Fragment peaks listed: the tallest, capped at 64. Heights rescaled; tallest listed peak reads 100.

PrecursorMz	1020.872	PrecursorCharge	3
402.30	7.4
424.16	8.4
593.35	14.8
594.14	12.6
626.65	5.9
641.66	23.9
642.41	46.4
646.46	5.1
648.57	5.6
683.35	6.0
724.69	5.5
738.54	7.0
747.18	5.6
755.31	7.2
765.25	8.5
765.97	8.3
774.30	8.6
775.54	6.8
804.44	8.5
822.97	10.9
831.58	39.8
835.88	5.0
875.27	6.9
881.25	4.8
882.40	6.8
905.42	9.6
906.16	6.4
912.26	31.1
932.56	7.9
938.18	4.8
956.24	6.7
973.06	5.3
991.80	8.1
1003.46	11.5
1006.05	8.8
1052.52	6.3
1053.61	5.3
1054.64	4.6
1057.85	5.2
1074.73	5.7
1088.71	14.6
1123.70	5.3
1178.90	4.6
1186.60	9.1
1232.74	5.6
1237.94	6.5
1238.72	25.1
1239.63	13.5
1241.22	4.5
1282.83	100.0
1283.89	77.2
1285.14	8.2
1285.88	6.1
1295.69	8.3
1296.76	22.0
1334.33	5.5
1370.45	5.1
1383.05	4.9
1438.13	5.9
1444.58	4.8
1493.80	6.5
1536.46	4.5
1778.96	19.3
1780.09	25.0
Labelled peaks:
991.80: y8
1088.71: y9
593.35: y10²⁺
1282.83: y11
912.26: y16²⁺
402.30: b2
646.46: b4
1052.52: b7
1123.70: b8
1238.72: b9
1295.69: b10
1493.80: b12
1778.96: b14
738.54: b12-H2O²⁺
831.58: b13-H2O²⁺
1370.45: b23-H2O²⁺
1053.61: b7 13C
1239.63: b9 13C
1283.89: y11 13C
1780.09: b14 13C
Ranked matches:
1. [+229.1629]-TAPFQMFADGPTWVPPPLLPVHQER - firm, 99%
PTMs: a TMT 6/10/11-plex tag on the N-terminus
Theoretical neutral mass: 3059.5894 Da
Share of listed intensity explained: 53%
Bond coverage: 11 of 24
Taxon: Paratrimastix pyriformis
Order not shown by the fragments: T1-A2, P3-F4, Q5-F7, P11-T12, W13-V14, L18-R25

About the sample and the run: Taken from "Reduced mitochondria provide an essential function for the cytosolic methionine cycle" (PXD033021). Species: Paratrimastix pyriformis. Sample details: material: cells; tmt channels: differential centrifugation subcellular fractions (LOPIT). Digestion enzyme: trypsin. Setup: Orbitrap Fusion, CID. MS2 resolution: low (0.5 m/z tolerance).